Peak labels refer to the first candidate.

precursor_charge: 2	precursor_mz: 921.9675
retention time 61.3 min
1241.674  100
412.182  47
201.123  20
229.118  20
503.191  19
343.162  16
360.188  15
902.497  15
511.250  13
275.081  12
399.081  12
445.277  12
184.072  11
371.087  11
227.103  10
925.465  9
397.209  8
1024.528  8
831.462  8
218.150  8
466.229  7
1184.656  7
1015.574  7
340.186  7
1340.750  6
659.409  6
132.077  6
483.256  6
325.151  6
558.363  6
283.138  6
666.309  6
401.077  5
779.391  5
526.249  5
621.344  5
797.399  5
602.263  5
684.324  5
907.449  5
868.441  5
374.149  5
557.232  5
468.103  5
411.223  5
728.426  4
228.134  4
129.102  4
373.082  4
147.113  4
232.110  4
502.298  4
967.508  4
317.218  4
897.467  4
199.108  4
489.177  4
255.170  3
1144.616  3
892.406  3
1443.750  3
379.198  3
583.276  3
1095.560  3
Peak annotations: 147.113 [y1 +K]; 218.150 [y2 +A]; 317.218 [y3 +V]; 445.277 [y5 +GA]; 558.363 [y6 +L]; 659.409 [y7 +T]; 831.462 [y8 +D[Carbamidomethyl]]; 902.497 [y9 +A]; 1015.574 [y10 +I]; 1144.616 [y11 +E]; 1241.674 [y12 +P]; 621.344 [y12++]; 1340.750 [y13 +V]; 229.118 [b2 +DL]; 343.162 [b3 +N]; 503.191 [b4 +C[Carbamidomethyl]]; 602.263 [b5 +V]; 129.102 [y1-H2O]; 325.151 [b3-H2O]; 201.123 [a2]; 199.108 [internal PE-CO]; 227.103 [internal PE]; 228.134 [internal LN]; 275.081 [internal NC[Carbamidomethyl]]; 340.186 [internal PEI]; 374.149 [internal NC[Carbamidomethyl]V]; 411.223 [internal PEIA]; 583.276 [internal PEIAD[Carbamidomethyl]]; 684.324 [internal PEIAD[Carbamidomethyl]T]
Putative IDs:
* DLNC[Carbamidomethyl]VPEIAD[Carbamidomethyl]TLGAVAK (prob. 90%)
Modifications: carbamidomethylation on C4 and carbamidomethylation on D10
Theoretical neutral mass: 1841.9193 Da
Error: +0.6 ppm
Explained intensity: 56%
Cleavages seen: 14 of 16
Protein: Protein arginine N-methyltransferase 5 (PRMT5, O14744)
Taxon: Homo sapiens

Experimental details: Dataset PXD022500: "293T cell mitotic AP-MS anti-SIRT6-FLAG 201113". Origin (species): Homo sapiens. Paclitaxel-arrested 293T cells lysed, anti-FLAG immunoprecipitation, SDS-PAGE, in-gel tryptic digestion; nano-LC C18 120 min gradient, Q Exactive HF-X DDA, ion trap CID MS/MS; Sequest HT/Proteome Discoverer and SAINT scoring. Experimental condition: strain: HEK293T; material: cells; treatment: paclitaxel (mitotic arrest); time: mitosis; medium: DMEM with 10% fetal bovine serum; extract: anti-FLAG immunoprecipitation, in-gel digest. The proteins had been digested by trypsin. Spectra were acquired by HCD fragmentation.